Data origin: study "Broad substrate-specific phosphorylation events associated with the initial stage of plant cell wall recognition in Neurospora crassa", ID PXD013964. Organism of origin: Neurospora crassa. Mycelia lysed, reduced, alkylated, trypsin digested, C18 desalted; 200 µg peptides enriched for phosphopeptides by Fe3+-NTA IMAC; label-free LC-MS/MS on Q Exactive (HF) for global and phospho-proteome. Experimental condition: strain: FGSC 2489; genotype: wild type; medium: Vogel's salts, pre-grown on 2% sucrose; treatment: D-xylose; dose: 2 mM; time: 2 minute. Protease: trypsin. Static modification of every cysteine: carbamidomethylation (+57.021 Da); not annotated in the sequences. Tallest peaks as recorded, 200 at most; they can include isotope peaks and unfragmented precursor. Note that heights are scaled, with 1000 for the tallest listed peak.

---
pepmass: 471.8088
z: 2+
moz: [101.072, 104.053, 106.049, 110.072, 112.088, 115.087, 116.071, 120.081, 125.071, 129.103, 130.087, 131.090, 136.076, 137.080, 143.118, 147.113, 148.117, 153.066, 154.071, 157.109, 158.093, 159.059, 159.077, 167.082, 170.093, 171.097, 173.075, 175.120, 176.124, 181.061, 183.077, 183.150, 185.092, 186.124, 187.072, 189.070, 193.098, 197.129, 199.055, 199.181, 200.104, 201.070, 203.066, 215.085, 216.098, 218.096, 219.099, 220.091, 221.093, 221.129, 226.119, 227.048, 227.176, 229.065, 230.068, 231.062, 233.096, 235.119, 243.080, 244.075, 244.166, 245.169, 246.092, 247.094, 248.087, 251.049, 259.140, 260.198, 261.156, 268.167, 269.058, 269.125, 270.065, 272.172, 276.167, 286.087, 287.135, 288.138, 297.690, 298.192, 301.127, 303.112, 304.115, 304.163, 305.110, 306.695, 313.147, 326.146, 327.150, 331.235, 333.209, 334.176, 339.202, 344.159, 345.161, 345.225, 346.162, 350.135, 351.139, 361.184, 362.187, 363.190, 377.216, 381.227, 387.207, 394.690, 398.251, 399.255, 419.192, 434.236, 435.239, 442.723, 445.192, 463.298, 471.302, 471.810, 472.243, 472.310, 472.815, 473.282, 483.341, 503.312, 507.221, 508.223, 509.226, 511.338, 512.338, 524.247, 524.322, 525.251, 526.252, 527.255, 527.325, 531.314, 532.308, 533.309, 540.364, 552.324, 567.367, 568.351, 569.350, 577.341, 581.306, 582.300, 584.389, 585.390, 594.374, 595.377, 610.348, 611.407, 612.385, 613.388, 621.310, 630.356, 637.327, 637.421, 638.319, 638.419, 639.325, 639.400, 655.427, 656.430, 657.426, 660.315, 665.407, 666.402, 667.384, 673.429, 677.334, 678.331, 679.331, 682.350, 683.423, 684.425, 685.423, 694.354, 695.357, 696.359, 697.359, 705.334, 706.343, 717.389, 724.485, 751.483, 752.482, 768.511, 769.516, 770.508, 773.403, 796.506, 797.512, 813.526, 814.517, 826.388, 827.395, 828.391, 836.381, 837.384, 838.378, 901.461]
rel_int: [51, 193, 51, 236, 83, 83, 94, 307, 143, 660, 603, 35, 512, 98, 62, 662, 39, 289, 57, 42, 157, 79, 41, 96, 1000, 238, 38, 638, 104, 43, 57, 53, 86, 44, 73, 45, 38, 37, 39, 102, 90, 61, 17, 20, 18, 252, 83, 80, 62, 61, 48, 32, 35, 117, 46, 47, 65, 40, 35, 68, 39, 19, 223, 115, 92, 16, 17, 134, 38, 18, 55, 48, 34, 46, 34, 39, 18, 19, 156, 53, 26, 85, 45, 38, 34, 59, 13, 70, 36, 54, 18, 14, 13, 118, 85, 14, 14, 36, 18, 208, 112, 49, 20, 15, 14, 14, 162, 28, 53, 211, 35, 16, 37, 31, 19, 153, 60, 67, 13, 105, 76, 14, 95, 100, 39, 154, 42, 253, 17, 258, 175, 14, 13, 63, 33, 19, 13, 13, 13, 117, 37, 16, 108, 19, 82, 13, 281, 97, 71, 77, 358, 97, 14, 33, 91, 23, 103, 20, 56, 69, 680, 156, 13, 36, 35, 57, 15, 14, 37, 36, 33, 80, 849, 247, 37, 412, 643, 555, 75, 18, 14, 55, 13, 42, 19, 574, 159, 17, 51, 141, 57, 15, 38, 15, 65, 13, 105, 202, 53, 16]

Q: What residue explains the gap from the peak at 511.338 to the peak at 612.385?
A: The gap comes to 101.047. The residue that fits is threonine (T), residue mass 101.048.

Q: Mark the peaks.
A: 147.113: y1, 260.198: y2, 331.235: y3, 673.429: y7, 398.251: b4, 511.338: b5, 612.385: b6, 306.695: b6++, 683.423: b7, 796.506: b8, 129.103: y1-H2O, 130.087: y1-NH3, 381.227: b4-NH3, 594.374: b6-H2O, 297.690: b6-H2O++, 665.407: b7-H2O, 666.402: b7-NH3, 333.209: b7-H2O++, 483.341: a5, 584.389: a6, 655.427: a7, 768.511: a8, 463.298: precursor-NH3++, 471.810: precursor++, 112.088: imm R-NH3, 131.090: y1-NH3 13C, 148.117: y1 13C, 298.192: b6-H2O++ 13C, 399.255: b4 13C, 472.310: precursor++ 13C, 472.815: precursor++ 13C2, 512.338: b5 13C, 585.390: a6 13C, 595.377: b6-H2O 13C, 613.388: b6 13C, 656.430: a7 13C, 684.425: b7 13C, 685.423: b7 13C2, 769.516: a8 13C, 797.512: b8 13C

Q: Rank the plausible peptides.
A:
  RIGAITAIK (confidence 0.99)

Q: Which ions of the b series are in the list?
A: b4, b5, b6, b7 and b8.